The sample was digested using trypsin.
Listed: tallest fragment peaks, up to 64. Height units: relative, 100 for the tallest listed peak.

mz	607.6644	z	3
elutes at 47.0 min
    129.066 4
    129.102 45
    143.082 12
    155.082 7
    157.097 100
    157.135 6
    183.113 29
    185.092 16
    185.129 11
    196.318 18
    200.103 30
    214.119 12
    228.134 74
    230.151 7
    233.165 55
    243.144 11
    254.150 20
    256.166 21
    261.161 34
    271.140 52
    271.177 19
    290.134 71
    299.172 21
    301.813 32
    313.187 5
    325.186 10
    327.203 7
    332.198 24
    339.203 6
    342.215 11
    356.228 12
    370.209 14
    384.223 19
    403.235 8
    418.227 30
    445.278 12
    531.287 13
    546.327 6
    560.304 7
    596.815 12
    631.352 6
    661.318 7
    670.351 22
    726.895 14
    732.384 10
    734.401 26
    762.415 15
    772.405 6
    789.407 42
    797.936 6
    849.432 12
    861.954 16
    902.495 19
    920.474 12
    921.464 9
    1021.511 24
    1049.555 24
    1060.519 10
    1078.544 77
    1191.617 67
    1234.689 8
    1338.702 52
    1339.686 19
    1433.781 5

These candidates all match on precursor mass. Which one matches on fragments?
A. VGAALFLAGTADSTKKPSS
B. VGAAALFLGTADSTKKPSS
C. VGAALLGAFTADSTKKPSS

It is B, VGAAALFLGTADSTKKPSS. Matching b and y ions: 11 for A, 14 for B and 10 for C.

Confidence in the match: 99%
Fragment ions: {"b(2)": 157.10, "y(11)": 1078.54, "b(3)": 228.13, "y(3)": 290.13, "y(12)": 1191.62, "LF-CO internal": 233.17, "GAAA internal": 271.14, "y(13)": 1338.70, "a(2)": 129.10, "LF internal": 261.16, "GAA internal": 200.10, "y(4)": 418.23, "y(7)": 734.40, "y(10)": 1021.51, "ALF internal": 332.20, "AAL internal": 256.17, "b(4)": 299.17, "a(4)": 271.18, "PS internal": 185.09, "b(5)": 370.21, "AAA internal": 214.12, "ALFL internal": 445.28, "y(8)": 849.43, "y(9)": 920.47, "AA internal": 143.08, "AL internal": 185.13, "a(5)": 342.22, "y(11)-H2O": 1060.52, "AALF internal": 403.24, "TK internal": 230.15, "AAAL internal": 327.20, "y(5)": 546.33, "AL-CO internal": 157.14, "KPS internal": 313.19, "y(14)-H2O": 1433.78, "GA internal": 129.07}